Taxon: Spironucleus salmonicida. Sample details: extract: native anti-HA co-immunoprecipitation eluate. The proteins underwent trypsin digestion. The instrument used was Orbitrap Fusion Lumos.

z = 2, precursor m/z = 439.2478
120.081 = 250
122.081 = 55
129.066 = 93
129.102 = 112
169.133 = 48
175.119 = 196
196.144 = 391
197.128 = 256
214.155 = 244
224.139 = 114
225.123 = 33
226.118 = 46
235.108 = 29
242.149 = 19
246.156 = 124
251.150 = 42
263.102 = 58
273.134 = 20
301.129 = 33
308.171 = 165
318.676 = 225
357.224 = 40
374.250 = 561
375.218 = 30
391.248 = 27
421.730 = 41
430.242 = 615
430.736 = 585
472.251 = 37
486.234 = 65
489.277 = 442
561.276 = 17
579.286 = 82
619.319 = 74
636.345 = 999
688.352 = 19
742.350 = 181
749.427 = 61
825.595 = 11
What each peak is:
y1 +R: 175.12
y2 +A: 246.16
y3 +K: 374.25
y4 +D: 489.28
y5 +F: 636.35
y5++: 318.68
y6 +I: 749.43
y6++: 375.22
b2 +QI: 242.15
y3-NH3: 357.22
y4-NH3: 472.25
y5-NH3: 619.32
b2-H2O: 224.14
b2-NH3: 225.12
b4-H2O: 486.23
a2: 214.16
precursor-H2O++: 430.24
precursor-NH3++: 430.74
internal FD-CO: 235.11
internal FD: 263.10
immonium F: 120.08
Likeliest peptide: QIFDKAR [99%]
Mods: none; Calculated mass: 876.4818 Da; Error: -0.8 ppm; Backbone bonds with an ion: 6 of 6; Precursor neutral mass: 876.481 Da